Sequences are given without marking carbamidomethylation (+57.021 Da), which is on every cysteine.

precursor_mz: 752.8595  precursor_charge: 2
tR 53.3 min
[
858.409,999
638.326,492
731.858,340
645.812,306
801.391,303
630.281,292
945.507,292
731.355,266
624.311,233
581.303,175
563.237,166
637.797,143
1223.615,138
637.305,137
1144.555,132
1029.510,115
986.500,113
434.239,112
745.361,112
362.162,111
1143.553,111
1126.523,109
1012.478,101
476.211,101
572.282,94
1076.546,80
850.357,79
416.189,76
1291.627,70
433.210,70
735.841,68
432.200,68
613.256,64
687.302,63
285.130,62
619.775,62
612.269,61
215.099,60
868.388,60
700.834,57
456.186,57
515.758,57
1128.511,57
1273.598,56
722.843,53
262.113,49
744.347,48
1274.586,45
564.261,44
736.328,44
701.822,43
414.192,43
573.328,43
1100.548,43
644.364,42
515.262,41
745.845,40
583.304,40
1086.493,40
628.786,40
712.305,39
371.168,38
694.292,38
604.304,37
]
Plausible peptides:
#1 DVFNK(carb)GYGFGMVK, fairly high, 90%
Elemental formula: C69H101N17O19S
Error: -9.0 ppm
Intensity explained: 54%
Neutral mass: 1503.704 Da
Order not fixed by the main ion series: D1-V2, V12-K13
Peak identities: y4 at 434.239; y5 at 581.303; y6 at 638.326; y7 at 801.391; y8 at 858.409; y9 at 1029.510; y9++ at 515.262; y10 at 1143.553; y10++ at 572.282; y11++ at 645.812; b2 at 215.099; b3 at 362.162; b4 at 476.211; b10 at 1128.511; b11++ at 630.281; y9-NH3 at 1012.478; y10-NH3 at 1126.523; y11-NH3 at 1273.598; y11-NH3++ at 637.305; b6-NH3 at 687.302; b7-NH3 at 850.357; precursor-NH3++ at 744.347; y10 13C at 1144.555

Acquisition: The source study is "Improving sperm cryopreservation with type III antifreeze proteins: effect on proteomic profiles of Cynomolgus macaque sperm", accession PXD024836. Experimental condition: organism: Macaca fascicularis; material: sperm. Proteolysis was carried out with trypsin. Source instrument: timsTOF Pro.